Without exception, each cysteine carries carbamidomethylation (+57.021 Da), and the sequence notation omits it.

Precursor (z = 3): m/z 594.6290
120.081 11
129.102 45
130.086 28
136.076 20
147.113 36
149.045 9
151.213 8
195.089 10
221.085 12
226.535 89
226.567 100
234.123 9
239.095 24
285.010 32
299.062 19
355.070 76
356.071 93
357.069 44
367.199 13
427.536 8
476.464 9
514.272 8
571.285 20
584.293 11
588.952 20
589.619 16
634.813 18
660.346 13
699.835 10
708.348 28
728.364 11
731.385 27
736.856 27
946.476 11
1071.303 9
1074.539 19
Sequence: NFRELATNQHGFGYK, near certain
Modified residues: none
Formula: C80H116N24O23
Monoisotopic mass: 1780.8645 Da
Error: +0.4 ppm
Explained intensity: 38%
Bond coverage: 9 of 14
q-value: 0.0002
Protein match: Peptidyl-prolyl cis-trans isomerase (FOMPIDRAFT_1025379, S8DTA1)
Protein positions: 33-47
Precursor neutral mass: 1780.865 Da
Ion assignments:
129.102: y1-18
147.113: y1
130.086: y1-17
708.348: y6
731.385: b6
736.856: b13(2+)
136.076: Y immonium
571.285: y5
588.952: prec-17(3+)
1074.539: b9
634.813: b11(2+)
660.346: b5
367.199: y3
946.476: b8
120.081: F immonium
699.835: b12-17(2+)
234.123: a2
514.272: y4

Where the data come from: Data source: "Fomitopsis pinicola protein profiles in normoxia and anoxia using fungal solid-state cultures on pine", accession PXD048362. The specimen is from Fomitopsis pinicola. The enzyme used for digestion was trypsin. The data come from Orbitrap Exploris 480.